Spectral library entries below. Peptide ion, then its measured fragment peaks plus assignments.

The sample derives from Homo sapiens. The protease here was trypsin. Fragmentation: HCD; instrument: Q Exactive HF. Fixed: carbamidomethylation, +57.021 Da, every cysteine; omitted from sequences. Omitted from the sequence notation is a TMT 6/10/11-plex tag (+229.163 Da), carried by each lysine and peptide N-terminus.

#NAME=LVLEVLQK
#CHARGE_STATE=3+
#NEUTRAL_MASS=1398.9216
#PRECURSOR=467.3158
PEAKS
  '110.072' '61'
  '120.081' '132'
  '124.898' '11'
  '136.076' '26'
  '157.097' '29'
  '157.126' '19'
  '163.087' '19'
  '173.092' '17'
  '173.150' '30'
  '175.156' '11'
  '176.160' '13'
  '176.166' '12'
  '183.113' '13'
  '185.165' '31'
  '186.153' '23'
  '188.160' '16'
  '191.081' '23'
  '201.124' '12'
  '221.103' '13'
  '230.170' '451' [whole tag]
  '230.177' '60'
  '233.165' '21'
  '242.150' '14' [int. LQ]
  '243.666' '56'
  '244.157' '62' [y2-NH3^2+]
  '248.181' '23'
  '304.368' '23'
  '315.259' '134' [a1]
  '331.254' '16'
  '343.254' '387' [b1]
  '359.249' '16' [y1-NH3]
  '375.273' '12'
  '376.276' '555' [y1]
  '384.296' '41'
  '386.260' '16'
  '414.328' '59' [a2]
  '441.320' '11'
  '441.339' '15'
  '442.305' '14'
  '442.323' '610' [b2]
  '486.305' '13'
  '486.324' '69' [y2-H2O]
  '487.308' '304' [y2-NH3]
  '491.282' '15'
  '504.334' '478' [y2]
  '515.336' '11'
  '527.413' '34' [a3]
  '531.365' '17'
  '555.407' '442' [b3]
  '568.369' '19'
  '582.382' '18'
  '586.385' '14'
  '617.418' '151' [y3]
  '626.351' '14'
  '640.459' '13'
  '656.455' '179' [a4]
  '683.445' '23'
  '684.449' '1000' [b4]
  '684.484' '18'
  '696.379' '11'
  '716.486' '16' [y4]
  '737.512' '23'
  '755.523' '41' [a5]
  '783.518' '137' [b5]
Assignment confidence: confident, 99%

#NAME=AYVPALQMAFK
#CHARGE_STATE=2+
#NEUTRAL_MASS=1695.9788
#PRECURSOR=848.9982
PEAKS
  '110.072' '76'
  '120.081' '100' [imm F]
  '136.076' '49' [imm Y]
  '141.102' '41' [int. PA-CO]
  '169.097' '120' [int. PA]
  '169.134' '19'
  '173.150' '57'
  '176.160' '27'
  '183.149' '21'
  '186.153' '57'
  '188.160' '39'
  '211.144' '27'
  '229.167' '21'
  '230.170' '754' [whole tag]
  '230.176' '68'
  '242.150' '34' [int. LQ]
  '248.181' '69'
  '248.187' '19'
  '273.212' '192' [a1]
  '282.181' '66' [int. PAL]
  '299.208' '36'
  '300.203' '20'
  '301.207' '598' [b1]
  '317.202' '28'
  '331.143' '20' [int. QMA]
  '345.197' '24'
  '376.276' '248' [y1]
  '386.260' '55'
  '410.240' '88' [int. PALQ]
  '433.297' '23'
  '436.276' '286' [a2]
  '463.268' '36'
  '463.287' '23'
  '464.271' '1000' [b2]
  '501.287' '19'
  '523.345' '201' [y2]
  '529.282' '32'
  '534.345' '27'
  '535.345' '227' [a3]
  '541.281' '40' [int. PALQM]
  '563.340' '419' [b3]
  '594.382' '163' [y3]
  '600.356' '19'
  '612.318' '36' [int. PALQMA]
  '628.351' '45'
  '660.392' '24' [b4]
  '681.414' '26'
  '703.434' '28' [a5]
  '725.423' '148' [y4]
  '731.429' '127' [b5]
  '816.519' '25' [a6]
  '835.472' '18'
  '836.454' '40' [y5-NH3]
  '844.514' '57' [b6]
  '853.481' '75' [y5]
  '966.565' '59' [y6]
  '972.573' '58' [b7]
  '974.588' '39'
  '975.592' '41'
  '980.536' '22'
  '1037.603' '36' [y7]
  '1134.655' '263' [y8]
  '1233.724' '21' [y9]
  '1542.869' '26'
Assignment confidence: confident, 99%

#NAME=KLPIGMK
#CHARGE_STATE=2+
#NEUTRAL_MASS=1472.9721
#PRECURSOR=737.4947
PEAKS
  '110.072' '413'
  '115.087' '33'
  '120.081' '71'
  '136.076' '206'
  '138.055' '48'
  '155.126' '42'
  '159.092' '39'
  '171.076' '27'
  '173.150' '79'
  '175.119' '88'
  '175.156' '29'
  '176.160' '48'
  '186.153' '54'
  '188.159' '89'
  '188.166' '31'
  '226.119' '30'
  '229.167' '43'
  '230.170' '1000' [whole tag]
  '230.176' '126'
  '248.181' '245'
  '248.187' '86'
  '257.170' '33'
  '287.191' '39'
  '304.367' '31'
  '313.243' '37'
  '315.259' '37'
  '343.254' '42'
  '372.280' '36'
  '376.276' '353' [y1]
  '384.296' '34'
  '400.275' '57'
  '414.292' '30'
  '473.328' '28'
  '481.278' '30'
  '507.316' '39' [y2]
  '513.336' '62'
  '527.339' '40'
  '559.434' '134' [a1]
  '564.337' '161' [y3]
  '576.391' '41'
  '584.361' '61'
  '587.428' '552' [b1]
  '614.383' '48'
  '648.358' '52'
  '672.517' '127' [a2]
  '677.421' '37' [y4]
  '700.512' '265' [b2]
  '727.466' '29'
  '752.486' '39'
  '774.474' '393' [y5]
  '780.482' '72'
  '797.565' '28' [b3]
  '844.478' '48'
  '882.652' '48' [a4]
  '887.559' '110' [y6]
  '910.650' '68' [b4]
  '967.671' '41' [b5]
  '1070.717' '33'
  '1116.721' '45'
  '1244.814' '35'
  '1315.852' '107'
  '1316.856' '170'
  '1318.866' '116'
  '1319.861' '159'
Assignment confidence: confident, 99%

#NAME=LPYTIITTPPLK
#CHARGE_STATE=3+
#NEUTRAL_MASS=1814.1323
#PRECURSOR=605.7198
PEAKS
  '110.072' '192'
  '120.081' '389'
  '133.086' '49'
  '136.076' '196' [imm Y]
  '155.082' '56'
  '171.113' '90'
  '173.150' '53'
  '175.119' '56'
  '176.160' '51'
  '183.149' '103' [int. PL-CO]
  '185.092' '148'
  '187.144' '40'
  '188.160' '56'
  '197.129' '104'
  '211.144' '55' [int. PL]
  '230.170' '1000' [whole tag]
  '230.177' '145'
  '233.129' '40' [int. PY-CO]
  '238.119' '40'
  '248.181' '71'
  '261.123' '52' [int. PY]
  '293.710' '212' [y3^2+]
  '310.213' '43'
  '315.259' '242' [a1]
  '342.236' '225' [y4^2+]
  '343.254' '824' [b1]
  '343.707' '82'
  '344.160' '76' [int. PYT-H2O]
  '362.171' '87' [int. PYT]
  '376.276' '819' [y1]
  '384.297' '87'
  '430.286' '59'
  '433.297' '98'
  '456.338' '74'
  '475.345' '46'
  '489.360' '334' [y2]
  '490.730' '106'
  '523.344' '247'
  '532.368' '61'
  '539.378' '44'
  '557.386' '151'
  '575.375' '77' [a3]
  '586.413' '814' [y3]
  '602.373' '43'
  '603.371' '297' [b3]
  '636.428' '78'
  '660.392' '121'
  '670.470' '120'
  '676.423' '108' [a4]
  '683.465' '684' [y4]
  '686.408' '398' [b4-H2O]
  '704.418' '909' [b4]
  '741.508' '132'
  '756.412' '40'
  '784.514' '54' [y5]
  '789.507' '119' [a5]
  '798.529' '127'
  '799.492' '109' [b5-H2O]
  '817.502' '370' [b5]
  '820.410' '84'
  '848.440' '106'
  '849.443' '185'
  '930.587' '54' [b6]
  '1013.623' '46' [b7-H2O]
Assignment confidence: confident, 99%

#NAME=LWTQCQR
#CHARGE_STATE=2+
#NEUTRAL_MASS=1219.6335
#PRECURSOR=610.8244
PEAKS
  '110.072' '354'
  '112.087' '51' [imm R-NH3]
  '115.087' '31'
  '116.071' '48'
  '120.081' '114'
  '133.043' '55' [imm C(cam)]
  '158.092' '73' [y1-NH3]
  '159.092' '81' [imm W]
  '166.061' '60'
  '173.150' '76'
  '175.119' '241' [y1]
  '176.166' '32'
  '186.153' '84'
  '188.160' '57'
  '188.166' '49'
  '207.124' '29'
  '217.108' '29'
  '230.170' '1000' [whole tag]
  '230.177' '269'
  '235.119' '175'
  '248.181' '29'
  '269.124' '37'
  '272.070' '44'
  '273.212' '44'
  '286.151' '50' [y2-NH3]
  '289.096' '70'
  '303.177' '30' [y2]
  '313.243' '30'
  '315.259' '124' [a1]
  '343.254' '187' [b1]
  '344.212' '57'
  '358.229' '30'
  '359.249' '29'
  '367.720' '36'
  '376.276' '980'
  '384.296' '78'
  '433.297' '35'
  '441.317' '30'
  '446.181' '70' [y3-NH3]
  '452.261' '33'
  '456.269' '32'
  '457.297' '28'
  '471.313' '31'
  '495.325' '37'
  '513.335' '501'
  '523.319' '97'
  '529.334' '108' [b2]
  '565.283' '44'
  '578.878' '41'
  '586.354' '29'
  '599.387' '34'
  '614.407' '34'
  '630.382' '92' [b3]
  '637.379' '73'
  '675.401' '40'
  '692.314' '63' [y5]
  '730.445' '35' [a4]
  '758.441' '68' [b4]
  '878.394' '131' [y6]
  '991.476' '59'
  '1022.495' '29'
  '1049.493' '37'
  '1062.506' '51'
  '1066.521' '310'
Assignment confidence: confident, 99%

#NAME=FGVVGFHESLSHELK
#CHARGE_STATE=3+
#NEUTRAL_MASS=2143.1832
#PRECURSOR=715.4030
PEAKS
  '110.072' '605' [imm H]
  '120.081' '124' [imm F]
  '136.076' '53'
  '159.092' '42'
  '167.093' '67'
  '173.150' '66'
  '175.119' '197'
  '176.160' '46'
  '185.127' '60'
  '186.153' '62'
  '188.160' '65'
  '188.166' '52'
  '209.223' '54'
  '230.170' '1000' [whole tag]
  '230.177' '302'
  '267.109' '40'
  '273.212' '76'
  '286.151' '58'
  '301.207' '101'
  '315.259' '109'
  '343.254' '206'
  '376.276' '398' [y1]
  '377.239' '48' [b1]
  '384.296' '52'
  '416.234' '223'
  '471.313' '195'
  '473.281' '43'
  '476.308' '50'
  '487.276' '63' [b7^2+]
  '489.360' '211' [y2]
  '505.335' '43' [a3]
  '515.302' '68'
  '533.329' '61' [b3]
  '544.366' '47'
  '551.798' '70' [b8^2+]
  '572.361' '112'
  '589.391' '60'
  '618.403' '113' [y3]
  '632.399' '71' [b4]
  '643.362' '73'
  '646.363' '40'
  '657.450' '301'
  '685.444' '122'
  '689.419' '191' [b5]
  '712.383' '64'
  '730.394' '112'
  '744.482' '161'
  '755.463' '60' [y4]
  '772.477' '132'
  '786.486' '46'
  '808.492' '95' [a6]
  '815.484' '63'
  '836.487' '212' [b6]
  '842.495' '61' [y5]
  '843.477' '82'
  '857.567' '52'
  '940.566' '41'
  '958.615' '55'
  '1013.605' '102'
  '1086.672' '42'
  '1129.640' '48'
  '1271.708' '221'
  '1274.717' '112'
  '1274.799' '100'
Assignment confidence: confident, 99%